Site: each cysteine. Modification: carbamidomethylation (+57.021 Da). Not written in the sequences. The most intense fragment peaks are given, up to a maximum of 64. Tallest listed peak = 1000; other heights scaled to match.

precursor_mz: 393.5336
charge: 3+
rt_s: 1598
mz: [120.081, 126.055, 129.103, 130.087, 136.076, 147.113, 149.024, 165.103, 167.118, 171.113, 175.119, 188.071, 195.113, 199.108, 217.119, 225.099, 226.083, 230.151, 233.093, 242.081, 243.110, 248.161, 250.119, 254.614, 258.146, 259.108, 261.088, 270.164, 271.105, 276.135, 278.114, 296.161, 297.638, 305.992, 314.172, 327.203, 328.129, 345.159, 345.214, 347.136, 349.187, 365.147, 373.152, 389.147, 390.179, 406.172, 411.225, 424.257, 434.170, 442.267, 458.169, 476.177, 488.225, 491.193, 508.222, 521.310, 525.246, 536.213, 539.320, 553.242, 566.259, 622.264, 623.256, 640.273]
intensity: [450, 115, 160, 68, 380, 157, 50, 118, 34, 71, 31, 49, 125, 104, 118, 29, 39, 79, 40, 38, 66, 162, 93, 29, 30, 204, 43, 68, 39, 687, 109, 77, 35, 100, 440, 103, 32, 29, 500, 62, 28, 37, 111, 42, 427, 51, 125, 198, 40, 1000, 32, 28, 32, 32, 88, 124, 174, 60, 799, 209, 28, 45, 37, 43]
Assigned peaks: 442.267 -> y4 | 539.320 -> y5 | 276.135 -> b2 | 345.214 -> y3 | 120.081 -> imm F | 390.179 -> b3 | 136.076 -> imm Y | 553.242 -> b4 | 259.108 -> b2-NH3 | 424.257 -> y4-H2O | 525.246 -> a4 | 248.161 -> y2 | 129.103 -> y1-H2O | 147.113 -> y1 | 195.113 -> internal-PP | 521.310 -> y5-H2O | 373.152 -> b3-NH3 | 278.114 -> internal-NY | 199.108 -> internal-PT | 327.203 -> y3-H2O | 250.119 -> internal-NY-CO | 230.151 -> y2-H2O | 296.161 -> internal-PPT | 171.113 -> internal-PT-CO | 270.164 -> y5++ | 130.087 -> y1-NH3 | 243.110 -> internal-QN | 347.136 -> internal-NYS-H2O | 536.213 -> b4-NH3 | 406.172 -> internal-QNY | 622.264 -> b5-H2O | 640.273 -> b5 | 365.147 -> internal-NYS | 167.118 -> internal-PP-CO
Ranking: {"FQNYSPPPTK": 0.99}
Theoretical neutral mass: 1177.5768 Da; Share of listed intensity explained: 79%; Protein match: E3 ubiquitin-protein ligase SH3RF2 (SH3RF2, Q8TEC5); Residues: 645-654; Measured neutral mass: 1177.579 Da

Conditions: The sample derives from Homo sapiens. Digestion of the proteins employed trypsin. The fragments were produced by HCD.